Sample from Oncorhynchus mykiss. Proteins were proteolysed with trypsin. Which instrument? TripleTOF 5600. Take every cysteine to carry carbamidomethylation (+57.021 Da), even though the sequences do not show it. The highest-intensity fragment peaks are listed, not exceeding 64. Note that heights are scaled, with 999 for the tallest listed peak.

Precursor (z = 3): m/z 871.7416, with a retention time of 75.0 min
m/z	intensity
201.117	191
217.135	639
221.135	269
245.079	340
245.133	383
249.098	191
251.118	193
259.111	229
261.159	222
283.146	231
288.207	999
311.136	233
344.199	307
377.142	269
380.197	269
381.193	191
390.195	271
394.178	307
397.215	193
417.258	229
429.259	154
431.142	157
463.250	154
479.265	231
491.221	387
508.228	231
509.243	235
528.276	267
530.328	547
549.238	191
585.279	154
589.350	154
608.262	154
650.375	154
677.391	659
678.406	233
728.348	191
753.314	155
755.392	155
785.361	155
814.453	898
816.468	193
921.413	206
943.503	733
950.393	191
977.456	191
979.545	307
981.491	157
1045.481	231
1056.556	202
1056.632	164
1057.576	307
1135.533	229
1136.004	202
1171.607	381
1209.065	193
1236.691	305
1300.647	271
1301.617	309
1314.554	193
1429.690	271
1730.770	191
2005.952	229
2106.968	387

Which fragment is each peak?
288.207 = y2 +LR, 530.328 = y4 +LE, 677.391 = y5 +F, 814.453 = y6 +H, 943.503 = y7 +E, 1171.607 = y9 +DL, 1300.647 = y10 +E, 1429.690 = y11 +E, 1730.770 = y14 +GDE, 2005.952 = y16 +FQ, 2106.968 = y17 +T, 1135.533 = y18 2+ +Y, 1209.065 = y19 2+ +F, 344.199 = b3 +VPF, 463.250 = y7-H2O 2+, 921.413 = y15-NH3 2+, 1045.481 = y17-NH3 2+, 431.142 = internal GDEE, 509.243 = internal PFYT

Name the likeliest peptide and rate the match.
  VPFYTFQGDEEEDLEHFLELR [almost certain]

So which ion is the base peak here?
The ion observed at m/z 288.207 is y2. It represents the last 2 residues (LR), charge 1+.